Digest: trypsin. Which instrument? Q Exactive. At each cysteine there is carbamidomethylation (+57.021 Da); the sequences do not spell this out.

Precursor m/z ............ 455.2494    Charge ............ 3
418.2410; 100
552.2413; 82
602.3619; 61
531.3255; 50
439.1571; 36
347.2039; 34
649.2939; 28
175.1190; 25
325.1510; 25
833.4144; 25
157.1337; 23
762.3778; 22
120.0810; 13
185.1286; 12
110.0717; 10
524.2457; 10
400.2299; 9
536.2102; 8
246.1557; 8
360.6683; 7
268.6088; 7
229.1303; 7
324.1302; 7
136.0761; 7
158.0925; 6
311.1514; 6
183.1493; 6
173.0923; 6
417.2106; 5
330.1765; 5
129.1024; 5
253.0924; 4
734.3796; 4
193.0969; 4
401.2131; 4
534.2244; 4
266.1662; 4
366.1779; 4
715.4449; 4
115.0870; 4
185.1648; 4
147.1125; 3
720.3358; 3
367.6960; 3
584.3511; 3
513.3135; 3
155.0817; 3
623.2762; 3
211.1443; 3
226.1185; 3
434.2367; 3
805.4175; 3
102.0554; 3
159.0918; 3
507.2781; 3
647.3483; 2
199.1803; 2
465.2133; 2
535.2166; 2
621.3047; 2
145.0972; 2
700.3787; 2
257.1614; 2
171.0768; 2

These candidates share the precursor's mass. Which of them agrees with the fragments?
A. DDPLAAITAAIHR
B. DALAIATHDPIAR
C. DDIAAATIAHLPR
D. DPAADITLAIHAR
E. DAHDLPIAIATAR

DAHDLPIAIATAR (E).

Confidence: 0.99
Peak annotations: 110.0717 imm(H), 145.0972 internal-AT-28, 155.0817 internal-AT-18, 157.1337 internal-IA-28, 158.0925 y1-17, 173.0923 internal-AT, 175.1190 y1, 183.1493 internal-LP-28, 185.1286 internal-IA, 211.1443 internal-LP, 229.1303 y2-17, 246.1557 y2, 253.0924 internal-HD, 257.1614 y5-18^2, 266.1662 y5^2, 324.1302 b3, 325.1510 b6^2, 330.1765 y3-17, 347.2039 y3, 366.1779 internal-HDL, 400.2299 y4-18, 401.2131 y4-17, 417.2106 b8^2, 418.2410 y4, 439.1571 b4, 513.3135 y5-18, 524.2457 a5, 531.3255 y5, 552.2413 b5, 584.3511 y6-18, 602.3619 y6, 649.2939 b6, 715.4449 y7, 734.3796 a7, 762.3778 b7, 805.4175 a8, 833.4144 b8